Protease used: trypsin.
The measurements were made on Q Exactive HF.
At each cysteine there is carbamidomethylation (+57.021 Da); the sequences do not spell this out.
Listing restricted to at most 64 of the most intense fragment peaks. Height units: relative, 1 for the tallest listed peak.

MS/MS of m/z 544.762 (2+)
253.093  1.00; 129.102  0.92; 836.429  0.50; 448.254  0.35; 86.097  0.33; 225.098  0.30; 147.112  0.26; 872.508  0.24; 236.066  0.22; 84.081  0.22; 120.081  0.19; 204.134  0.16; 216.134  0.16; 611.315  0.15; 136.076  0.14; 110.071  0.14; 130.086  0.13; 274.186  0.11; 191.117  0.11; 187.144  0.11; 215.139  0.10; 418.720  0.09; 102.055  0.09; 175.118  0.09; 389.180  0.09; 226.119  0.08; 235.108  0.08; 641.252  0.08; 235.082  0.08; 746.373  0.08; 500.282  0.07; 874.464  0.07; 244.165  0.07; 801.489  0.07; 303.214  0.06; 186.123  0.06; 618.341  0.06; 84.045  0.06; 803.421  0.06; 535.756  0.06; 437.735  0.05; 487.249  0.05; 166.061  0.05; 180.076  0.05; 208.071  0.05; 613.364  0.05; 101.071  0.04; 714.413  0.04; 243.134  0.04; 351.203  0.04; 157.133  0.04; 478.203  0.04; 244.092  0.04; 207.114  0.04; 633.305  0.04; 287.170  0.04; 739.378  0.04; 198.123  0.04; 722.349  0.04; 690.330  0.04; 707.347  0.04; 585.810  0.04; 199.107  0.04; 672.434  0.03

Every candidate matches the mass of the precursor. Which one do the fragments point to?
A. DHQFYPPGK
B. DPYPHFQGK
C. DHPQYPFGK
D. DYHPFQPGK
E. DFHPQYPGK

C, i.e. DHPQYPFGK. The counts of b and y ions that match are 6 for A, 3 for B, 11 for C, 3 for D and 3 for E.

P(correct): 0.99
Matched peaks: {"imm(Q-NH3)": 84.045, "imm(K-NH3)": 84.081, "imm(Q)": 101.071, "imm(H)": 110.071, "imm(F)": 120.081, "y(1)-H2O": 129.102, "y(1)-NH3": 130.086, "imm(Y)": 136.076, "y(1)": 147.112, "y(2)-H2O": 186.123, "PQ-CO internal": 198.123, "y(2)": 204.134, "a(2)": 225.098, "PQ internal": 226.119, "b(2)-H2O": 235.082, "b(2)": 253.093, "y(3)": 351.203, "PQY internal": 389.180, "y(7) 2+": 418.720, "y(4)": 448.254, "b(4)": 478.203, "y(8) 2+": 487.249, "parent-H2O 2+": 535.756, "y(5)": 611.315, "PQYPF internal": 633.305, "y(6)-NH3": 722.349, "y(6)": 739.378, "y(7)": 836.429}